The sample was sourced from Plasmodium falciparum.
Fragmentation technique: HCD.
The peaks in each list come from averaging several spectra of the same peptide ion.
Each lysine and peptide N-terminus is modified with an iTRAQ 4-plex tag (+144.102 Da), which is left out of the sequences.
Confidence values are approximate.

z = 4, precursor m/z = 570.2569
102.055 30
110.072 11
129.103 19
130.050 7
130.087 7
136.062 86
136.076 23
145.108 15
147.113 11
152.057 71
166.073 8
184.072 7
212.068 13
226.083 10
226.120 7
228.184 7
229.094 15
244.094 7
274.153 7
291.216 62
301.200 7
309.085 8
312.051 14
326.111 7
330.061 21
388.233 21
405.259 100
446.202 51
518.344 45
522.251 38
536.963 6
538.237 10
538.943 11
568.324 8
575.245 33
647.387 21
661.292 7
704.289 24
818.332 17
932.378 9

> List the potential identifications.
EGDEENNNNNNNEEINK
Reliability: 99%

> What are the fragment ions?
{"Imm-E": 102.055, "intact tag": 145.108, "int(EN-H2O)": 226.083, "int(NN)": 229.094, "int(EN)": 244.094, "b1": 274.153, "y1": 291.216, "y2-NH3": 388.233, "y2": 405.259, "b3": 446.202, "y3": 518.344, "b4": 575.245, "y4": 647.387, "b5": 704.289, "b6": 818.332, "b7": 932.378}

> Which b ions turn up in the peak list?
b1, b3, b4, b5, b6 and b7.

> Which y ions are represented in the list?
y1, y2, y3 and y4.

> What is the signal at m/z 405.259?
The annotation at m/z 405.259 is y2, which stands for the last 2 residues (NK), charge 1+.